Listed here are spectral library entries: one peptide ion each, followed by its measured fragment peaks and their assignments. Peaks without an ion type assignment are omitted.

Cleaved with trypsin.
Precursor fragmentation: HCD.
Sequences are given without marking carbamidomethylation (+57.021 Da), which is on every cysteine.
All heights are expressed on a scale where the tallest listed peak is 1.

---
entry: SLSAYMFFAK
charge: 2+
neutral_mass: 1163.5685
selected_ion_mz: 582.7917
mz_values: [136.075,147.113,173.128,201.123,218.148,270.146,322.139,365.218,512.284,643.327,806.389,877.430,964.461]
intensity_values: [0.088,0.119,1.000,0.171,0.064,0.069,0.110,0.168,0.167,0.105,0.117,0.075,0.150]
ion: ["imm Y","y1","a2","b2","y2","b3-18","int(SAY)","y3","y4","y5","y6","y7","y8"]
Est. probability: 99%